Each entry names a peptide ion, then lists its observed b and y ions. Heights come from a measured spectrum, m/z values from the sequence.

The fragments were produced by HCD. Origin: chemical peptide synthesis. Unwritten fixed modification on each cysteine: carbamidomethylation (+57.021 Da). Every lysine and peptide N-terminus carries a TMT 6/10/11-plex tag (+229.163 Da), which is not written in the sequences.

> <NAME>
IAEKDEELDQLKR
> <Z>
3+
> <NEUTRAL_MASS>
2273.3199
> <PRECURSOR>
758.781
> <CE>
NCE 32
175.119 ... 39 y1
343.254 ... 24 b1
387.263 ... 100 y4++
414.291 ... 14 b2
450.800 ... 5 b4++
501.319 ... 25 y6++
508.313 ... 36 b5++
543.334 ... 9 b3
565.840 ... 18 y7++
572.834 ... 10 b6++
630.361 ... 57 y8++
637.356 ... 9 b7++
687.875 ... 4 y9++
751.411 ... 31 b9++
773.519 ... 28 y4
815.440 ... 6 b10++
866.504 ... 15 y10++
931.025 ... 9 y11++
966.544 ... 44 y12++
1015.619 ... 28 b5
1050.611 ... 48 b12++
1144.661 ... 6 b6
1259.716 ... 13 y8
1273.704 ... 10 b7
1501.815 ... 24 b9
//

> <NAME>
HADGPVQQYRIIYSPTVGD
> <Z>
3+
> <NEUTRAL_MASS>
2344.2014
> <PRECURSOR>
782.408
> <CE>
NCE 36
134.045 ... 19 y1
191.066 ... 26 y2
277.150 ... 2 b3++
290.135 ... 14 y3
305.661 ... 7 b4++
354.187 ... 34 b5++
367.229 ... 35 b1
391.182 ... 2 y4
403.722 ... 6 b6++
438.266 ... 17 b2
467.751 ... 6 b7++
488.235 ... 18 y5
531.780 ... 7 b8++
553.293 ... 100 b3
575.267 ... 2 y6
610.315 ... 23 b4
613.312 ... 4 b9++
691.362 ... 46 b10++
707.367 ... 4 b5
747.904 ... 40 b11++
804.446 ... 48 b12++
806.436 ... 15 b6
885.978 ... 40 b13++
929.494 ... 29 b14++
934.494 ... 6 b7
978.020 ... 2 b15++
1028.544 ... 12 b16++
1062.553 ... 5 b8
//

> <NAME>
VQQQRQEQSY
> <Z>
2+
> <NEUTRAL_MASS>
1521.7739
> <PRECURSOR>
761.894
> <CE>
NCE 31
182.081 ... 14 y1
269.113 ... 18 y2
329.239 ... 62 b1
397.172 ... 11 y3
435.261 ... 25 b5++
457.297 ... 30 b2
499.291 ... 14 b6++
563.812 ... 93 b7++
585.356 ... 58 b3
627.841 ... 93 b8++
671.357 ... 78 b9++
713.414 ... 30 b4
810.374 ... 13 y6
869.515 ... 12 b5
938.433 ... 21 y7
1066.491 ... 36 y8
1126.617 ... 14 b7
1194.550 ... 100 y9
//

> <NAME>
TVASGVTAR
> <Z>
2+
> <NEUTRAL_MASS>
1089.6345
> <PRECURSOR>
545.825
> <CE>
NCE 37
175.119 ... 100 y1
246.156 ... 8 y2
331.218 ... 21 b1
347.204 ... 16 y3
430.286 ... 24 b2
501.323 ... 13 b3
503.294 ... 6 y5
588.355 ... 15 b4
590.326 ... 14 y6
645.377 ... 51 b5
661.363 ... 33 y7
744.445 ... 53 b6
760.431 ... 32 y8
845.493 ... 28 b7
//

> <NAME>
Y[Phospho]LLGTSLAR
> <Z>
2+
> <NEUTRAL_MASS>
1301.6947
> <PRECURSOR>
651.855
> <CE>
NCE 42
175.119 ... 100 y1
246.156 ... 18 y2
359.240 ... 10 y3
446.272 ... 11 y4
473.200 ... 40 b1
547.320 ... 6 y5
586.284 ... 26 b2
604.341 ... 18 y6
699.368 ... 22 b3
717.425 ... 11 y7
756.389 ... 15 b4
830.509 ... 10 y8
857.437 ... 4 b5
944.469 ... 4 b6
1057.553 ... 1 b7
1128.590 ... 5 b8
//

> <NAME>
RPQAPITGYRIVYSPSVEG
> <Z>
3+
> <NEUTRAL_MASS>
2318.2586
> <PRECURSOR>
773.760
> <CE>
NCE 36
205.082 ... 37 y2
304.150 ... 20 y3
306.195 ... 17 b3++
341.714 ... 23 b4++
386.271 ... 100 b1
390.240 ... 37 b5++
446.782 ... 17 b6++
483.324 ... 13 b2
488.235 ... 23 y5
497.306 ... 13 b7++
525.817 ... 13 b8++
607.348 ... 10 b9++
682.420 ... 17 b4
685.399 ... 53 b10++
741.941 ... 13 b11++
791.475 ... 27 b12++
873.007 ... 37 b13++
916.523 ... 87 b14++
965.049 ... 17 b15++
1008.565 ... 97 b16++
1058.099 ... 13 b17++
//

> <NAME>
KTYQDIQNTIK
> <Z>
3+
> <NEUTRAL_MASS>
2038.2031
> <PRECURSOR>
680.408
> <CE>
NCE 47
294.218 ... 9 b1++
344.742 ... 12 b2++
376.276 ... 62 y1
426.273 ... 12 b3++
489.360 ... 20 y2
490.302 ... 16 b4++
547.816 ... 100 b5++
587.428 ... 13 b1
590.407 ... 11 y3
604.358 ... 5 b6++
668.387 ... 4 b7++
688.476 ... 4 b2
704.450 ... 8 y4
725.409 ... 1 b8++
832.509 ... 3 y5
851.539 ... 2 b3
979.598 ... 2 b4
1094.625 ... 11 b5
//

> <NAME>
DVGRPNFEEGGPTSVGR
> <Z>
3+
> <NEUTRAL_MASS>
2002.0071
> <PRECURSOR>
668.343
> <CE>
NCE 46
175.119 ... 90 y1
232.140 ... 27 y2
308.674 ... 1 y6++
329.198 ... 8 b4++
331.209 ... 17 y3
345.197 ... 100 b1
418.241 ... 22 y4
434.746 ... 11 b6++
444.266 ... 41 b2
501.287 ... 43 b3
508.280 ... 10 b7++
519.289 ... 15 y5
572.801 ... 24 b8++
616.341 ... 20 y6
637.322 ... 24 b9++
665.833 ... 36 b10++
673.363 ... 16 y7
694.344 ... 68 b11++
730.384 ... 55 y8
742.870 ... 6 b12++
793.394 ... 4 b13++
829.916 ... 8 y16++
859.427 ... 30 y9
868.484 ... 2 b6
988.469 ... 17 y10
1135.538 ... 8 y11
1249.581 ... 5 y12
1346.634 ... 15 y13
1387.680 ... 4 b11
//

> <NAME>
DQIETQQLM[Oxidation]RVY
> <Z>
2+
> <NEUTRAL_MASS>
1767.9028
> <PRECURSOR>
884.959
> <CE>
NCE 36
281.150 ... 7 y2
345.197 ... 84 b1
437.251 ... 14 y3
473.256 ... 76 b2
586.340 ... 61 b3
697.370 ... 6 y5
715.382 ... 100 b4
816.430 ... 54 b5
944.489 ... 66 b6
1054.535 ... 10 y8
1072.547 ... 68 b7
1185.631 ... 31 b8
//

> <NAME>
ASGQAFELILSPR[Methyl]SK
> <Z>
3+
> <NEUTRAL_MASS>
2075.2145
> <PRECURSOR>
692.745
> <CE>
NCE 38
301.207 ... 65 b1
365.742 ... 13 y4++
376.276 ... 32 y1
388.239 ... 22 b2
409.258 ... 9 y5++
445.261 ... 12 b3
463.308 ... 60 y2
522.342 ... 6 y7++
573.319 ... 63 b4
578.884 ... 18 y8++
643.406 ... 5 y9++
644.357 ... 100 b5
730.477 ... 22 y4
791.425 ... 32 b6
817.509 ... 37 y5
888.514 ... 8 y14++
920.468 ... 87 b7
930.593 ... 30 y6
1033.552 ... 41 b8
1043.677 ... 18 y7
1146.636 ... 16 b9
1156.761 ... 10 y8
1259.720 ... 6 b10
1432.873 ... 9 y10
//

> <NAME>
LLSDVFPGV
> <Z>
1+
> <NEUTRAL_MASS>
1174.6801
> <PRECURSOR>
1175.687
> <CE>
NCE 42
272.160 ... 8 y3
343.254 ... 55 b1
456.338 ... 21 b2
543.370 ... 11 b3
658.397 ... 100 b4
757.466 ... 4 b5
//

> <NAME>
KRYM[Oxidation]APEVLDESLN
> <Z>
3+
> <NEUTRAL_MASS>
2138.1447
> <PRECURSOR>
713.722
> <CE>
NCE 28
133.061 ... 79 y1
246.145 ... 41 y2
333.177 ... 8 y3
462.219 ... 3 y4
527.318 ... 3 b4++
562.836 ... 3 b5++
587.428 ... 5 b1
611.363 ... 2 b6++
675.884 ... 24 b7++
690.330 ... 2 y6
725.418 ... 51 b8++
781.960 ... 56 b9++
839.474 ... 54 b10++
903.995 ... 52 b11++
947.511 ... 100 b12++
1004.053 ... 25 b13++
//

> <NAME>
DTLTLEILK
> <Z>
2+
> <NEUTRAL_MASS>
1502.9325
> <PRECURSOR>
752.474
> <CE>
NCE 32
345.197 ... 33 b1
376.276 ... 87 y1
446.245 ... 29 b2
489.360 ... 52 y2
559.329 ... 34 b3
602.444 ... 39 y3
660.377 ... 35 b4
731.486 ... 37 y4
773.461 ... 24 b5
844.570 ... 32 y5
902.503 ... 100 b6
945.618 ... 45 y6
1015.587 ... 56 b7
1058.702 ... 15 y7
1128.671 ... 33 b8
1159.750 ... 25 y8
//